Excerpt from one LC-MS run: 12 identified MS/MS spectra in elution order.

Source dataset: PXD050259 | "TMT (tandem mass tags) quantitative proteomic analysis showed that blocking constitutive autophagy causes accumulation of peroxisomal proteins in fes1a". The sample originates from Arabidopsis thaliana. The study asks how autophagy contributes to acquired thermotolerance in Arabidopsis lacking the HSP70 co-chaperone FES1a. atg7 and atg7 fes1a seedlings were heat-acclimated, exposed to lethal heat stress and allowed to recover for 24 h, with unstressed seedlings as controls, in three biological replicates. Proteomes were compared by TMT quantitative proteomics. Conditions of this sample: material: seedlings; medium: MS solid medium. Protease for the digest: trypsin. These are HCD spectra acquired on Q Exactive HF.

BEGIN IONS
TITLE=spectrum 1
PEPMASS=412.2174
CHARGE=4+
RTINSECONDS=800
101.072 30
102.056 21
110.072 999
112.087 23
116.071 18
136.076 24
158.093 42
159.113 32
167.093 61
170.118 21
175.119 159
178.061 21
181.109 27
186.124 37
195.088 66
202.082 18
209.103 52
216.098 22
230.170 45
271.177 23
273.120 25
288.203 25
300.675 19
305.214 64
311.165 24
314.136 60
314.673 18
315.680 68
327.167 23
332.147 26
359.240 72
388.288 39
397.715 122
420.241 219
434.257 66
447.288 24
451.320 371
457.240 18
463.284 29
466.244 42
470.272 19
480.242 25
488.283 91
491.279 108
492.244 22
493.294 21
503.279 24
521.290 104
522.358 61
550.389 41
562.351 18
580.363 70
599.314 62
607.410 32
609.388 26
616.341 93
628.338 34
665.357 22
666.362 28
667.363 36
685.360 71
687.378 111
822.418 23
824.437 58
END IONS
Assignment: [TMTpro]-DAHGHHAQEALR, 0.99
Mods: a TMTpro tag on the N-terminus
Error: -0.0 ppm
Share of listed intensity explained: 62%
Measured neutral mass: 1644.840 Da
Matched peaks: 175.119 [y1+ +R], 288.203 [y2+ +L], 359.240 [y3+ +A], 488.283 [y4+ +E], 616.341 [y5+ +Q], 687.378 [y6+ +A], 824.437 [y7+ +H], 420.241 [b1+ +[TMTpro]-D], 491.279 [b2+ +A], 628.338 [b3+ +H], 314.673 [b3++], 685.360 [b4+ +G], 822.418 [b5+ +H], 480.242 [b6++ +H], 158.093 [y1-NH3+], 271.177 [y2-NH3+], 470.272 [y4-H2O+], 599.314 [y5-NH3+], 463.284 [a2+], 167.093 [internal HG-CO], 181.109 [internal AH-CO], 195.088 [internal HG], 209.103 [internal AH], 332.147 [internal HGH], 101.072 [imm Q], 102.056 [imm E], 110.072 [imm H], 112.087 [imm R-NH3], 305.214 [cleaved tag]

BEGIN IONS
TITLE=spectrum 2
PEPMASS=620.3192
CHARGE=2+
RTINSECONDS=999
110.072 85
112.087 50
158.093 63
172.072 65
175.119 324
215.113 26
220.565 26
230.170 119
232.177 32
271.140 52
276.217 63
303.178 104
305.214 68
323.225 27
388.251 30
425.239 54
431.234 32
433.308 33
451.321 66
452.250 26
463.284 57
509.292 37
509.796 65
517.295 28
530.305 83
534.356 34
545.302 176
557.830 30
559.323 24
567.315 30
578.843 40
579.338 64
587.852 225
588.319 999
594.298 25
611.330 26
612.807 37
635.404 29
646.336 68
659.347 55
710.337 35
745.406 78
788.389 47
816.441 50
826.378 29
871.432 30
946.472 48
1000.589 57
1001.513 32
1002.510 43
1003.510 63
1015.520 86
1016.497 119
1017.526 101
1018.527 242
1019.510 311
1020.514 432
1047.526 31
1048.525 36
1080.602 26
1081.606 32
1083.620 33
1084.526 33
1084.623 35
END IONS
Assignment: [TMTpro]-M[Oxidation]EEVAQGR, 0.90
Mods: a TMTpro tag on the N-terminus and oxidation on M1
Error: -0.9 ppm
Share of listed intensity explained: 37%
Measured neutral mass: 1238.624 Da
Matched peaks: 175.119 [y1+ +R], 431.234 [y4+ +AQG], 530.305 [y5+ +V], 659.347 [y6+ +E], 788.389 [y7+ +E], 452.250 [b1+ +[TMTpro]-M[Oxidation]], 710.337 [b3+ +EE], 158.093 [y1-NH3+], 215.113 [y2-NH3+], 517.295 [b2-CH4SO+], 646.336 [b3-CH4SO+], 745.406 [b4-CH4SO+], 816.441 [b5-CH4SO+], 588.319 [prec-CH4SO++], 112.087 [imm R-NH3], 305.214 [cleaved tag]

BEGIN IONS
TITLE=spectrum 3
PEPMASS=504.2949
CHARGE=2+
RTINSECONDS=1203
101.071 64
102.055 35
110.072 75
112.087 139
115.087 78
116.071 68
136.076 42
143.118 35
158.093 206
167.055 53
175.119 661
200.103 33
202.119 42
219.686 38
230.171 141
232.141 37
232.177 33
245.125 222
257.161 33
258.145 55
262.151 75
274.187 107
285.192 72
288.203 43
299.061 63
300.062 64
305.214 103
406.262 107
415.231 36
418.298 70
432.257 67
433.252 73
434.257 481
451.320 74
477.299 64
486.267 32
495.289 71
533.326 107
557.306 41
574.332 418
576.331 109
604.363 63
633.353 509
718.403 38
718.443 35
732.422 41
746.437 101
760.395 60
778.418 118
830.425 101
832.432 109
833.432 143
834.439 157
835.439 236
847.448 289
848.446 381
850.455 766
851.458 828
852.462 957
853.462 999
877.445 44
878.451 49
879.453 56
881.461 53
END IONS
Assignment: [TMTpro]-EAAGISR, 0.95
Mods: a TMTpro tag on the N-terminus
Error: +2.0 ppm
Share of listed intensity explained: 34%
Measured neutral mass: 1006.575 Da
Matched peaks: 175.119 [y1+ +R], 262.151 [y2+ +S], 432.257 [y4+ +GI], 574.332 [y6+ +AA], 434.257 [b1+ +[TMTpro]-E], 576.331 [b3+ +AA], 633.353 [b4+ +G], 746.437 [b5+ +I], 158.093 [y1-NH3+], 245.125 [y2-NH3+], 415.231 [y4-NH3+], 486.267 [y5-NH3+], 557.306 [y6-NH3+], 406.262 [a1+], 477.299 [a2+], 718.443 [a5+], 495.289 [prec-H2O++], 200.103 [internal AAG], 258.145 [internal GIS], 102.055 [imm E], 112.087 [imm R-NH3], 305.214 [cleaved tag]

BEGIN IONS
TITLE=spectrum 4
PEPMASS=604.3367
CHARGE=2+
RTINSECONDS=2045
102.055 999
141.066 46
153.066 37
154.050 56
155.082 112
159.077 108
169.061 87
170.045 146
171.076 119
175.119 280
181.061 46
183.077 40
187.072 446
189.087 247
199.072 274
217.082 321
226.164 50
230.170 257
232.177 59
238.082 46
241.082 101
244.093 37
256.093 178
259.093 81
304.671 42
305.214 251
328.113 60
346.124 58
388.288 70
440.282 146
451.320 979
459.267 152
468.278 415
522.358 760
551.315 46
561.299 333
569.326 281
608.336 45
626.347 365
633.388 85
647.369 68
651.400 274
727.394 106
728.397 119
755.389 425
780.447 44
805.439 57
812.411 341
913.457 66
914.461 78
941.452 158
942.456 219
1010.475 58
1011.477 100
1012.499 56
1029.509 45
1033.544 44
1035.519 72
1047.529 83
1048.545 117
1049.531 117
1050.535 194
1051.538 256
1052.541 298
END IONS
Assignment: [TMTpro]-NLDSAVER, 0.90
Mods: a TMTpro tag on the N-terminus
Error: +4.9 ppm
Share of listed intensity explained: 17%
Measured neutral mass: 1206.659 Da
Matched peaks: 175.119 [y1+ +R], 561.299 [y5+], 647.369 [b3+ +[TMTpro]-NLD], 805.439 [b5+ +SA], 1033.544 [b7+ +VE], 102.055 [imm E], 305.214 [cleaved tag]
Probable second peptide in the scan: [TMTpro]-YTGEGESEEAK[TMTpro]/3 at m/z 603.31, with 451.320 [y1+], 522.358 [y2+], 569.326 [b2+], 626.347 [b3+], 651.400 [y3+], 755.389 [b4+], 780.447 [y4+], 812.411 [b5+], 941.452 [b6+]

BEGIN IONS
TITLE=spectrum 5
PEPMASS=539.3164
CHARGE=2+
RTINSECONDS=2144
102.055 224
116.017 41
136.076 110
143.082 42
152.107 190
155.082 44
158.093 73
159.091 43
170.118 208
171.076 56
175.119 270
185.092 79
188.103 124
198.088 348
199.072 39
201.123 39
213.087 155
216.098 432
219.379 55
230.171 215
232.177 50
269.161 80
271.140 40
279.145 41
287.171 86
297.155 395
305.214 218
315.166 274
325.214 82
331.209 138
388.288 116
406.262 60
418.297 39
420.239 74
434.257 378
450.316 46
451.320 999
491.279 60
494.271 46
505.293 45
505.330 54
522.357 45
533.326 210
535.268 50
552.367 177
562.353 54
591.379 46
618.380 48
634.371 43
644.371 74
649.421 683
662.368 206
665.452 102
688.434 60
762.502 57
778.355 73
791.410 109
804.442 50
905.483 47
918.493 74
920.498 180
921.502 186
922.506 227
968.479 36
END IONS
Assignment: [TMTpro]-EALEGVR, 0.90
Mods: a TMTpro tag on the N-terminus
Error: +3.0 ppm
Share of listed intensity explained: 19%
Measured neutral mass: 1076.618 Da
Matched peaks: 175.119 [y1+ +R], 331.209 [y3+ +GV], 287.171 [y5++ +LE], 644.371 [y6+ +A], 434.257 [b1+ +[TMTpro]-E], 505.293 [b2+ +A], 618.380 [b3+ +L], 804.442 [b5+ +EG], 158.093 [y1-NH3+], 406.262 [a1+], 102.055 [imm E], 305.214 [cleaved tag]

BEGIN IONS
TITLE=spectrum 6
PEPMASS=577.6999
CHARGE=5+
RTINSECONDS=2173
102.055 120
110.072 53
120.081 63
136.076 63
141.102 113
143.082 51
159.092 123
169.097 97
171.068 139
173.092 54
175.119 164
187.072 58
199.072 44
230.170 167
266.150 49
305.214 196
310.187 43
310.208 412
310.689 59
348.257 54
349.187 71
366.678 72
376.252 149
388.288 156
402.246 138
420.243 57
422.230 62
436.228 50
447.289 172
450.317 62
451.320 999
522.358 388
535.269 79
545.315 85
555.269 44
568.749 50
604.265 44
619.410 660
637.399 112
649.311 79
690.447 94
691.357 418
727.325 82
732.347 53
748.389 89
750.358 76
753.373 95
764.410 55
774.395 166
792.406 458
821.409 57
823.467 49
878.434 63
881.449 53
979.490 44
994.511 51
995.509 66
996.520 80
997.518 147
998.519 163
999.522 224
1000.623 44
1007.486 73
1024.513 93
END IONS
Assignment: [TMTpro]-AAEDTPPATASSDSSSTTAAAAPAK[TMTpro], 0.90
Mods: a TMTpro tag on the N-terminus and a TMTpro tag on K25
Error: +1.3 ppm
Share of listed intensity explained: 58%
Measured neutral mass: 2883.463 Da
Matched peaks: 451.320 [y1+ +K[TMTpro]], 522.358 [y2+ +A], 619.410 [y3+ +P], 310.208 [y3++], 690.447 [y4+ +A], 998.519 [y19++], 376.252 [b1+ +[TMTpro]-A], 447.289 [b2+ +A], 691.357 [b4+ +ED], 792.406 [b5+ +T], 774.395 [b5-H2O+], 348.257 [a1+], 764.410 [a5+], 141.102 [internal PA-CO], 143.082 [internal AA], 169.097 [internal PA], 173.092 [internal AT], 266.150 [internal PPA], 102.055 [imm E], 305.214 [cleaved tag]

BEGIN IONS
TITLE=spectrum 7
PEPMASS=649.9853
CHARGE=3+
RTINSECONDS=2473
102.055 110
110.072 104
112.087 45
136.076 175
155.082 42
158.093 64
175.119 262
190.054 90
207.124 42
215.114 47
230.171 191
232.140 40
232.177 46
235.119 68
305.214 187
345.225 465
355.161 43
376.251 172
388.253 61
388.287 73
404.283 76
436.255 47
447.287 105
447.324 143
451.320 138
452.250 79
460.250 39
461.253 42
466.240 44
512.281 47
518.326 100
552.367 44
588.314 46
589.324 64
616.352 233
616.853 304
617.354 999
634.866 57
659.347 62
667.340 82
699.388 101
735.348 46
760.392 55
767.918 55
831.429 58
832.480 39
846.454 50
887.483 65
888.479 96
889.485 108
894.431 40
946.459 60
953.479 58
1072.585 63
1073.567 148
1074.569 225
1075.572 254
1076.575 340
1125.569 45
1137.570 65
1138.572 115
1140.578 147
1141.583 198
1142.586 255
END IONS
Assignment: [TMTpro]-M[Oxidation]TNYTADATAENIGR, 0.99
Mods: a TMTpro tag on the N-terminus and oxidation on M1
Error: +0.6 ppm
Share of listed intensity explained: 24%
Measured neutral mass: 1946.934 Da
Matched peaks: 175.119 [y1+ +R], 232.140 [y2+ +G], 345.225 [y3+ +I], 588.314 [y5+ +EN], 659.347 [y6+ +A], 760.392 [y7+ +T], 831.429 [y8+ +A], 946.459 [y9+ +D], 452.250 [b1+ +[TMTpro]-M[Oxidation]], 667.340 [b3+ +TN], 158.093 [y1-NH3+], 215.114 [y2-NH3+], 102.055 [imm E], 112.087 [imm R-NH3], 136.076 [imm Y], 305.214 [cleaved tag]

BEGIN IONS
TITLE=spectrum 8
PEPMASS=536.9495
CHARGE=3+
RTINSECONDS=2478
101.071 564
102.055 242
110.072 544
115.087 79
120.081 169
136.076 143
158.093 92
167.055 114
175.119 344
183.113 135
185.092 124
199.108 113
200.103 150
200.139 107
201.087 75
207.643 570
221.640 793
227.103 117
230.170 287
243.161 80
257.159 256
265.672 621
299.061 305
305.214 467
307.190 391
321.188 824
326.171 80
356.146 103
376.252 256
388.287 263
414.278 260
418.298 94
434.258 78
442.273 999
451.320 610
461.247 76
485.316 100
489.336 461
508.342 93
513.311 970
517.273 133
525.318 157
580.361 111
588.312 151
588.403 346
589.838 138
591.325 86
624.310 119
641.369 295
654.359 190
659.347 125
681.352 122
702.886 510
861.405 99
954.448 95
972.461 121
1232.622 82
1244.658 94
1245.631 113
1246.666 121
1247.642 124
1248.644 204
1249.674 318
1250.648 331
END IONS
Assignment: [TMTpro]-AIVC[Carbamidomethyl]SDAAAEAAR, 0.90
Mods: a TMTpro tag on the N-terminus and carbamidomethylation on C4
Error: +0.3 ppm
Share of listed intensity explained: 17%
Measured neutral mass: 1607.827 Da
Matched peaks: 175.119 [y1+ +R], 517.273 [y5+], 588.312 [y6+ +A], 659.347 [y7+ +A], 861.405 [y9+ +SD], 376.252 [b1+ +[TMTpro]-A], 489.336 [b2+ +I], 588.403 [b3+ +V], 158.093 [y1-NH3+], 102.055 [imm E], 305.214 [cleaved tag]

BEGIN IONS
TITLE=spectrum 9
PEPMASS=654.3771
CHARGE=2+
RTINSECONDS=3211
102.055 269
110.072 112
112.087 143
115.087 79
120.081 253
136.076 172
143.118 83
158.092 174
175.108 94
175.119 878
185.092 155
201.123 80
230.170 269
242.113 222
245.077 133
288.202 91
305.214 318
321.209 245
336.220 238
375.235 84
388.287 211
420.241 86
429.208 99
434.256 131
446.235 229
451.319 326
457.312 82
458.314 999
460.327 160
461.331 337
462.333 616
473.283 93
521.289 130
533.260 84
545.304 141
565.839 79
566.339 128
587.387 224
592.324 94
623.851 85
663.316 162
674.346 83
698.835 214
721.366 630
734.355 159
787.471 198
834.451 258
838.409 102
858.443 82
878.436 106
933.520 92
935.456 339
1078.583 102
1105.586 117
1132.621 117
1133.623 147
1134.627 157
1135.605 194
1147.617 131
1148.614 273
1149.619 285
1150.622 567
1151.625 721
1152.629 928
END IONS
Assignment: [TMTpro]-SEAEIVSLR, 0.99
Mods: a TMTpro tag on the N-terminus
Error: -1.6 ppm
Share of listed intensity explained: 25%
Measured neutral mass: 1306.740 Da
Matched peaks: 175.119 [y1+ +R], 288.202 [y2+ +L], 375.235 [y3+ +S], 587.387 [y5+ +IV], 787.471 [y7+ +AE], 521.289 [b2+ +[TMTpro]-SE], 592.324 [b3+ +A], 721.366 [b4+ +E], 834.451 [b5+ +I], 933.520 [b6+ +V], 158.092 [y1-NH3+], 102.055 [imm E], 112.087 [imm R-NH3], 305.214 [cleaved tag]

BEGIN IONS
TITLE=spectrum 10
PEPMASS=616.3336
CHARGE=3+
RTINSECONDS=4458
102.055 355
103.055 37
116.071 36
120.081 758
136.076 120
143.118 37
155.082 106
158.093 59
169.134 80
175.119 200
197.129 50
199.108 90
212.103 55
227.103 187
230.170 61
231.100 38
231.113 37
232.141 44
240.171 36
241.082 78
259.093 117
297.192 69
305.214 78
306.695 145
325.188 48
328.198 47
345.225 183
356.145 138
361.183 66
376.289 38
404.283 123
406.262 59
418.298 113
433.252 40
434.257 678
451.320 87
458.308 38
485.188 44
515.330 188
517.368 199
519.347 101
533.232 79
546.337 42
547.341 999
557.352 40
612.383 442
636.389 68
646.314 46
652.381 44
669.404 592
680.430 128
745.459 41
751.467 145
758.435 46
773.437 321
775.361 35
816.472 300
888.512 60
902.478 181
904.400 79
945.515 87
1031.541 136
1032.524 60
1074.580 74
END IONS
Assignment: [TMTpro]-ELPEEEFGPGIGIR, 0.99
Mods: a TMTpro tag on the N-terminus
Error: -0.4 ppm
Share of listed intensity explained: 74%
Measured neutral mass: 1845.979 Da
Matched peaks: 175.119 [y1+ +R], 345.225 [y3+ +GI], 458.308 [y4+ +I], 515.330 [y5+ +G], 612.383 [y6+ +P], 306.695 [y6++], 669.404 [y7+ +G], 816.472 [y8+ +F], 945.515 [y9+ +E], 434.257 [b1+ +[TMTpro]-E], 547.341 [b2+ +L], 773.437 [b4+ +PE], 902.478 [b5+ +E], 158.093 [y1-NH3+], 328.198 [y3-NH3+], 652.381 [y7-NH3+], 406.262 [a1+], 519.347 [a2+], 155.082 [internal GP], 199.108 [internal PE-CO], 212.103 [internal GPG], 227.103 [internal PE], 231.100 [internal EE-CO], 241.082 [internal EE-H2O], 259.093 [internal EE], 325.188 [internal GPGI], 356.145 [internal PEE], 485.188 [internal PEEE], 102.055 [imm E], 120.081 [imm F], 305.214 [cleaved tag]

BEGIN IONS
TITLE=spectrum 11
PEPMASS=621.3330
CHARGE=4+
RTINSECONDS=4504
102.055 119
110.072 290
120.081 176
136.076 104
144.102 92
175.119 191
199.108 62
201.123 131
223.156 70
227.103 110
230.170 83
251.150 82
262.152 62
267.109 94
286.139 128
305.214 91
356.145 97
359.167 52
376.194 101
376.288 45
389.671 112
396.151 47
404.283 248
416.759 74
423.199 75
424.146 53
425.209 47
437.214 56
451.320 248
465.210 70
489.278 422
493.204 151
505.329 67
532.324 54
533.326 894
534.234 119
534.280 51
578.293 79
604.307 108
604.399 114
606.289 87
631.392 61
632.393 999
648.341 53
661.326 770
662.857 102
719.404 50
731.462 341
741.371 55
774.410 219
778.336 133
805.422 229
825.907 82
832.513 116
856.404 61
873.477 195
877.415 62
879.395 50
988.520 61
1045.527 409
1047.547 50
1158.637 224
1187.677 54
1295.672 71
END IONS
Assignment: [TMTpro]-VEVVTPEEHLGDVIGDLNSR, 0.99
Mods: a TMTpro tag on the N-terminus
Error: -0.3 ppm
Share of listed intensity explained: 78%
Measured neutral mass: 2481.303 Da
Matched peaks: 175.119 [y1+ +R], 262.152 [y2+ +S], 376.194 [y3+ +N], 489.278 [y4+ +L], 604.307 [y5+ +D], 661.326 [y6+ +G], 774.410 [y7+ +I], 873.477 [y8+ +V], 1045.527 [y10+ +GD], 1295.672 [y12+ +HL], 648.341 [y12++], 825.907 [y15++ +PEE], 404.283 [b1+ +[TMTpro]-V], 533.326 [b2+ +E], 632.393 [b3+ +V], 731.462 [b4+ +V], 832.513 [b5+ +T], 662.857 [b9++], 719.404 [b10++ +L], 805.422 [b12++ +GD], 359.167 [y3-NH3+], 376.288 [a1+], 505.329 [a2+], 604.399 [a3+], 199.108 [internal TP], 201.123 [internal VT], 223.156 [internal HL-CO], 227.103 [internal PE], 251.150 [internal HL], 267.109 [internal EH], 286.139 [internal LGD], 356.145 [internal PEE], 396.151 [internal EEH], 423.199 [internal HLGD], 437.214 [internal EHLG], 493.204 [internal PEEH], 606.289 [internal PEEHL], 102.055 [imm E], 110.072 [imm H], 305.214 [cleaved tag]

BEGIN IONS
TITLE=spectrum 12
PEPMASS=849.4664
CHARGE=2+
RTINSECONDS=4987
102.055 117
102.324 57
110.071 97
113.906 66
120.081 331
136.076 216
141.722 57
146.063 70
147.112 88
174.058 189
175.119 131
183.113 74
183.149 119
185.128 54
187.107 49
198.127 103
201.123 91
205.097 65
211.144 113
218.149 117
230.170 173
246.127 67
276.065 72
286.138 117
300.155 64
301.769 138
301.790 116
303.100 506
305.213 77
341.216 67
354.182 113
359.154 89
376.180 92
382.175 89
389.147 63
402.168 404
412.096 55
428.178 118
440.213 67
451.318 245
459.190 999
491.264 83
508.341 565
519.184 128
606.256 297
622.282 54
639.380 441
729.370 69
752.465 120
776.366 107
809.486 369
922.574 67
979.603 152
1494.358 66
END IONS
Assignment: [Acetyl]-MEVGFLGLGIMGK[TMTpro], 0.99
Mods: acetylation on the N-terminus and a TMTpro tag on K13
Error: -2.0 ppm
Share of listed intensity explained: 61%
Measured neutral mass: 1696.918 Da
Matched peaks: 451.318 [y1+ +K[TMTpro]], 508.341 [y2+ +G], 639.380 [y3+ +M], 752.465 [y4+ +I], 809.486 [y5+ +G], 922.574 [y6+ +L], 174.058 [b1+ +[Acetyl]-M], 303.100 [b2+ +E], 402.168 [b3+ +V], 459.190 [b4+ +G], 606.256 [b5+ +F], 776.366 [b7+ +LG], 146.063 [a1+], 205.097 [internal GF], 286.138 [internal EVG], 341.216 [internal LGLG], 102.055 [imm E], 120.081 [imm F], 305.213 [cleaved tag]